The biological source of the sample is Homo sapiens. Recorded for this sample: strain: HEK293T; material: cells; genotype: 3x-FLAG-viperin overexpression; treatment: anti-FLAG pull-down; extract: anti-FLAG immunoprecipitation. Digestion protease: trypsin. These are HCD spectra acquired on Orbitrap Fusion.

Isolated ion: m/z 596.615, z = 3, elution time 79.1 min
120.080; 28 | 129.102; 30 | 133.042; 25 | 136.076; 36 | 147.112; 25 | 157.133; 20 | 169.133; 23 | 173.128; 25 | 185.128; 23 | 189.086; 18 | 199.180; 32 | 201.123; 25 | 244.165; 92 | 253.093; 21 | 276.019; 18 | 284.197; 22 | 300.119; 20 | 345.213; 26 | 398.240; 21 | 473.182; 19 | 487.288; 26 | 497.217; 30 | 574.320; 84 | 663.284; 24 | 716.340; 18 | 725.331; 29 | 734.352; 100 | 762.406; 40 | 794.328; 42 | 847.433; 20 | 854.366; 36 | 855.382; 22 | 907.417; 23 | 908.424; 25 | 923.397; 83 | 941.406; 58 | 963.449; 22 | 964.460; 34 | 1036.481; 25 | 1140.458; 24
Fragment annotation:
- y1-H2O, 129.102
- imm(C(cam)), 133.042
- y1, 147.112
- int SL-CO, 173.128
- int SL, 201.123
- y2, 244.165
- int DH, 253.093
- y3, 345.213
- y4-H2O, 398.240
- y5, 487.288
- b4, 497.217
- y6, 574.320
- y7-H2O, 716.340
- b6, 725.331
- y7, 734.352
- y8, 847.433
- b7, 854.366
- b8-H2O, 923.397
- b8, 941.406
- b9-H2O, 1036.481
Sequence: IMDHVEESLC[Carbamidomethyl]SAATPK
Confidence: near certain
Intensity explained: 61%
Protein's organism: Homo sapiens
Observed mass: 1786.823 Da
Stretches of unproven order: I1-H4, V5-E6